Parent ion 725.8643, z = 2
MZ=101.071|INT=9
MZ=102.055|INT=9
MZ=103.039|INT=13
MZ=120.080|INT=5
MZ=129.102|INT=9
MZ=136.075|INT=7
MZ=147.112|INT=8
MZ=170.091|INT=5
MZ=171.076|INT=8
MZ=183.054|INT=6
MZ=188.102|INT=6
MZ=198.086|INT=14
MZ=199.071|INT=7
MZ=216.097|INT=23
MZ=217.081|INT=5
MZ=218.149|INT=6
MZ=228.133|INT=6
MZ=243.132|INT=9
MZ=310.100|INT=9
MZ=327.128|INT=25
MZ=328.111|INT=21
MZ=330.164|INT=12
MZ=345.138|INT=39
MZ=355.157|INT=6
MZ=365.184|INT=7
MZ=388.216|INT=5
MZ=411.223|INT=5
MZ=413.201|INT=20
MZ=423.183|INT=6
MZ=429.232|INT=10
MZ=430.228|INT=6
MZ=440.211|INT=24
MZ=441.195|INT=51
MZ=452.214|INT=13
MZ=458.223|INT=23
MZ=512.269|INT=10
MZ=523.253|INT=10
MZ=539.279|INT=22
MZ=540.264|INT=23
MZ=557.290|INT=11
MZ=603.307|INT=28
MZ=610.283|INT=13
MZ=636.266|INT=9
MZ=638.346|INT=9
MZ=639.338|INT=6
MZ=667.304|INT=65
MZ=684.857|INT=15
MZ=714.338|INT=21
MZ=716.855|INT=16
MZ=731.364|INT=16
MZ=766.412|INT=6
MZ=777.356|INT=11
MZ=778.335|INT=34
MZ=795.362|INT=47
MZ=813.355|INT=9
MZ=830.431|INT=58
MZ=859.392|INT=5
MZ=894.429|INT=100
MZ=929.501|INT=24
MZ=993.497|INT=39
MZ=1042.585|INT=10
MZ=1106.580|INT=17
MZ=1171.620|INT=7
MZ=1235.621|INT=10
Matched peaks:
m/z 101.071: a1
m/z 102.055: imm E
m/z 129.102: y1-H2O
m/z 147.112: y1
m/z 188.102: a2
m/z 198.086: b2-H2O
m/z 199.071: b2-NH3
m/z 216.097: b2
m/z 217.081: internal SE
m/z 218.149: y2
m/z 228.133: internal VQ
m/z 243.132: internal EL
m/z 327.128: b3-H2O
m/z 328.111: b3-NH3
m/z 330.164: internal SEL
m/z 345.138: b3
m/z 365.184: y3
m/z 388.216: y4-CH4SO
m/z 429.232: internal SELV
m/z 430.228: a4
m/z 440.211: b4-H2O
m/z 441.195: b4-NH3
m/z 452.214: y4
m/z 458.223: b4
m/z 523.253: y5
m/z 539.279: b5-H2O
m/z 540.264: b5-NH3
m/z 557.290: b5
m/z 603.307: y7-CH4SO
m/z 610.283: y6
m/z 638.346: b6-H2O
m/z 667.304: y7
m/z 716.855: p-H2O(2+)
m/z 731.364: y8-CH4SO
m/z 766.412: b7-H2O
m/z 777.356: y8-H2O
m/z 778.335: y8-NH3
m/z 795.362: y8
m/z 830.431: y9-CH4SO
m/z 894.429: y9
m/z 929.501: y10-CH4SO
m/z 993.497: y10
m/z 1042.585: y11-CH4SO
m/z 1106.580: y11
m/z 1171.620: y12-CH4SO
m/z 1235.621: y12
Best match: QSELVVQGSASM[+15.9949]AK
Confidence: high
Mods: oxidation on M12 | Matched intensity: 85% | Organism: Vibrio cholerae | Neutral mass: 1449.714 Da

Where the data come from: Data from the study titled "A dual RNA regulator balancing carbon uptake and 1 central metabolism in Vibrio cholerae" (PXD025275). Origin (species): Vibrio cholerae O1 biovar El Tor str. N16961. Sample details: material: cell lysate immunoprecipitate; genotype: wild type with SPA-tagged vcdP over-expression plasmid; treatment: anti-FLAG pull-down; medium: LB; time: mid-log phase. Digested with trypsin. The instrument in this experiment was Q Exactive Plus; ions were fragmented by HCD.